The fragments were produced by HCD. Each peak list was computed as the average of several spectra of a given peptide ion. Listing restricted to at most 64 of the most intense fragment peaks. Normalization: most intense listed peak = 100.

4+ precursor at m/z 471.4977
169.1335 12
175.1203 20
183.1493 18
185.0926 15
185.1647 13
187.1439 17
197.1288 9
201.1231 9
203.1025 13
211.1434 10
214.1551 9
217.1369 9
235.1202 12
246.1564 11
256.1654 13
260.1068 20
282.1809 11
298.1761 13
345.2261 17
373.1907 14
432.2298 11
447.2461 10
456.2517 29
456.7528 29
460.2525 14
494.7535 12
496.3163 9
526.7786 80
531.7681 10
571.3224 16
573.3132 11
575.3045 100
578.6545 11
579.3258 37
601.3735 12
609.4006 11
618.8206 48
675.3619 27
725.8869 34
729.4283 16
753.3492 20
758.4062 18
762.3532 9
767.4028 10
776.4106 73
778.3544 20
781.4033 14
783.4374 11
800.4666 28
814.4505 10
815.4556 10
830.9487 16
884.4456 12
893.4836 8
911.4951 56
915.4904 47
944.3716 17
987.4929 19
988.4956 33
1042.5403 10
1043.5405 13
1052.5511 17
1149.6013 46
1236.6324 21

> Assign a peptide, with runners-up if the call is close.
* M[Oxidation]ALTTISPHDAQELIAR [0.99]

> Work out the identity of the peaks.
[(175.1203, "y1"), (185.0926, "internal-SP"), (201.1231, "internal-IS"), (203.1025, "internal-TT"), (235.1202, "internal-PH"), (246.1564, "y2"), (298.1761, "internal-ISP"), (526.7786, "y9++"), (575.3045, "y10++"), (601.3735, "y5"), (618.8206, "y11++"), (675.3619, "y12++"), (725.8869, "y13++"), (729.4283, "y6"), (767.4028, "y14-H2O++"), (776.4106, "y14++"), (783.4374, "y7-NH3"), (800.4666, "y7"), (915.4904, "y8"), (1052.5511, "y9"), (1149.6013, "y10"), (1236.6324, "y11")]